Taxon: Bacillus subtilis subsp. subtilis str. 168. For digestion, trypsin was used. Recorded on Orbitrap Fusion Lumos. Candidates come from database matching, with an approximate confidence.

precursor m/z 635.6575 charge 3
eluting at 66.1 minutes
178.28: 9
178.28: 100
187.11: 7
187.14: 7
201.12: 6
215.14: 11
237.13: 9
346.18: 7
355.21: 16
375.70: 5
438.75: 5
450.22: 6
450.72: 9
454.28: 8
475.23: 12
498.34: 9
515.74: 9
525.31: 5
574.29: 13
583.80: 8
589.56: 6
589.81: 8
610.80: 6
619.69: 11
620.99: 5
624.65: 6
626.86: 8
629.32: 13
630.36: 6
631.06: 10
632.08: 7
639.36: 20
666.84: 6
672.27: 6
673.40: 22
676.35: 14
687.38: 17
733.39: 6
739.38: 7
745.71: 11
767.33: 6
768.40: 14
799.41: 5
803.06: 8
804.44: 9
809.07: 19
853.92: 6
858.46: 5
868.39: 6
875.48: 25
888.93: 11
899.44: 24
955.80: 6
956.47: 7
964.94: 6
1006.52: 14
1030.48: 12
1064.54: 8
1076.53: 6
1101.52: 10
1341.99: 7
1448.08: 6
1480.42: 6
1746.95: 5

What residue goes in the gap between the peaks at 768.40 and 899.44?
The interval measures 131.04 and matches methionine (M), residue mass 131.04.

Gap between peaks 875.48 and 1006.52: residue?
The gap equals 131.04 and corresponds to methionine (M), which has a residue mass of 131.04.

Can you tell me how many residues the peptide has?
Its length is 17 residues.

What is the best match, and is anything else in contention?
KAVLNFMAMMENAVHAK (0.99)

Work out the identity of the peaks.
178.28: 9 ?
178.28: 100 ?
187.11: 7 ?
187.14: 7 ?
201.12: 6 y2-NH3
215.14: 11 ?
237.13: 9 ?
346.18: 7 ?
355.21: 16 y3
375.70: 5 y7-H2O(2+)
438.75: 5 ?
450.22: 6 y8(2+)
450.72: 9 ?
454.28: 8 y4
475.23: 12 ?
498.34: 9 ?
515.74: 9 y9(2+)
525.31: 5 y5
574.29: 13 ?
583.80: 8 ?
589.56: 6 ?
589.81: 8 ?
610.80: 6 ?
619.69: 11 ?
620.99: 5 ?
624.65: 6 ?
626.86: 8 ?
629.32: 13 ?
630.36: 6 ?
631.06: 10 ?
632.08: 7 ?
639.36: 20 y6
666.84: 6 ?
672.27: 6 ?
673.40: 22 b6
676.35: 14 ?
687.38: 17 ?
733.39: 6 ?
739.38: 7 ?
745.71: 11 ?
767.33: 6 ?
768.40: 14 y7
799.41: 5 ?
803.06: 8 ?
804.44: 9 b7
809.07: 19 ?
853.92: 6 ?
858.46: 5 b8-NH3
868.39: 6 ?
875.48: 25 b8
888.93: 11 y16(2+)
899.44: 24 y8
955.80: 6 ?
956.47: 7 ?
964.94: 6 ?
1006.52: 14 b9
1030.48: 12 y9
1064.54: 8 ?
1076.53: 6 ?
1101.52: 10 y10
1341.99: 7 ?
1448.08: 6 ?
1480.42: 6 ?
1746.95: 5 ?

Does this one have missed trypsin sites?
The count is 1, after K1.

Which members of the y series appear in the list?
y3, y4, y5, y6, y7, y8, y9, y10 and y16.